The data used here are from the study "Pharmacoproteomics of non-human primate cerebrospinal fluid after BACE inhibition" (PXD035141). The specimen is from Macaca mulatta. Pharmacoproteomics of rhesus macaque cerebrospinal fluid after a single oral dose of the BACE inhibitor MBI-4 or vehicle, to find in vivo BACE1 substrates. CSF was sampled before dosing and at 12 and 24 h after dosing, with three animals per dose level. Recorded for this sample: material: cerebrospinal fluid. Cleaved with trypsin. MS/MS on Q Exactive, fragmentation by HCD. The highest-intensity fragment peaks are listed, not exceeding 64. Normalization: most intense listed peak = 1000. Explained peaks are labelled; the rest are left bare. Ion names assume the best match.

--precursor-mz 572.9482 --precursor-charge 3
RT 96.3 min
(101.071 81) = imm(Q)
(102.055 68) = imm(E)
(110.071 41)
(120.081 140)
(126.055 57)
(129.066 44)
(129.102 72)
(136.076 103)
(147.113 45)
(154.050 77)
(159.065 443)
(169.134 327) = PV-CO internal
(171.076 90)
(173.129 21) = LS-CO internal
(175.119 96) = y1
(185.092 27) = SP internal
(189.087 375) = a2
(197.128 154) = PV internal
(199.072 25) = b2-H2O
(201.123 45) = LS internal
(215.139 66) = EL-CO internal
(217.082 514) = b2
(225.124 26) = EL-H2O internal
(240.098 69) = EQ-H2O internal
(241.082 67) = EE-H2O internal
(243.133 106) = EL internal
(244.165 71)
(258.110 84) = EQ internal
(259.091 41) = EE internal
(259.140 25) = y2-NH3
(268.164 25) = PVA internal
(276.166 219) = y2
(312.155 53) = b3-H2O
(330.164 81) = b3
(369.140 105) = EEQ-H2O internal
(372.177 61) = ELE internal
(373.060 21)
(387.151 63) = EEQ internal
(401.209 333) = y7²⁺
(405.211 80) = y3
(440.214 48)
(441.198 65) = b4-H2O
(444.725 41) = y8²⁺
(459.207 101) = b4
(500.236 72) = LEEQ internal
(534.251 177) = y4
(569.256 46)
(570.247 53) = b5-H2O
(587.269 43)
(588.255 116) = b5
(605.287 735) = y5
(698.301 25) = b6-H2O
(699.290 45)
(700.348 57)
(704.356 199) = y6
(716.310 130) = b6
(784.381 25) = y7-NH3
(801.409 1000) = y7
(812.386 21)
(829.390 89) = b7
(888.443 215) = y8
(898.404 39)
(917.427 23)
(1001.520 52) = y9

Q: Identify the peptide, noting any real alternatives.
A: {"SELEEQLSPVAEETR": "high, 99%"}

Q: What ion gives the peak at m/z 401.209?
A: Identity of m/z 401.209: y7²⁺ - the last 7 residues (PVAEETR), charge 2+.